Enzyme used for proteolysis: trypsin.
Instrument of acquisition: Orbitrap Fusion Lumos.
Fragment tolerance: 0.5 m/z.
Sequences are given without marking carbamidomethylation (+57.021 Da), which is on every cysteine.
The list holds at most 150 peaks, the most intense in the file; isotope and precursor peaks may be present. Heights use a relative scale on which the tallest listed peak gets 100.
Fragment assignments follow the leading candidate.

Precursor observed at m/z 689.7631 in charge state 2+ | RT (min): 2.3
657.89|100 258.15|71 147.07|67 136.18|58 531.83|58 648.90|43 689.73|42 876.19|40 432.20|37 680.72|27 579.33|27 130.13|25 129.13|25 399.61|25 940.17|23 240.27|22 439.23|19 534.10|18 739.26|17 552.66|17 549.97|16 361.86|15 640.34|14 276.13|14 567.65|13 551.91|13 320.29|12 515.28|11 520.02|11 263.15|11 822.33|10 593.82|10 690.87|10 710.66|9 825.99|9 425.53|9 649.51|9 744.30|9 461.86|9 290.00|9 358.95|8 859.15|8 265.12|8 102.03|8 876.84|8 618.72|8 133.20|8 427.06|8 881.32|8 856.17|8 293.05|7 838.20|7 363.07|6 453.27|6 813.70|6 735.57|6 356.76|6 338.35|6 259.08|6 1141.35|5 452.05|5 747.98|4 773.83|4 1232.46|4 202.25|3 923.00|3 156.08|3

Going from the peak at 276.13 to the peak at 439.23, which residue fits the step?
The separation is 163.10, consistent with tyrosine (Y) at residue mass 163.06.

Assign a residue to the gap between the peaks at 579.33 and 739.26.
Observed 159.93, residue mass 160.03, matched to cysteine (C) with carbamidomethylation.

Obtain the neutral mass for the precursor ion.
The calculation (m/z − 1.00728) × 2 returns 1377.512 Da.

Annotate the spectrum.
y1 at 147.07; y2 at 276.13; y3 at 439.23; y5 at 640.34; y8++ at 531.83; b3 at 432.20; b4 at 579.33; b5 at 739.26; b9 at 1232.46; y1-NH3 at 130.13; y2-H2O at 258.15; a1 or y1-H2O at 129.13; prec-H2O++ at 680.72; imm Y at 136.18

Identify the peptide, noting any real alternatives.
RCDM(ox)CSNYEK
Posterior probability: 99%

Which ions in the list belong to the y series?
y1, y2, y3, y5 and y8.

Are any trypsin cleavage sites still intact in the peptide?
Missed sites: 1, after R1.

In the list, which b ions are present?
b3, b4, b5 and b9.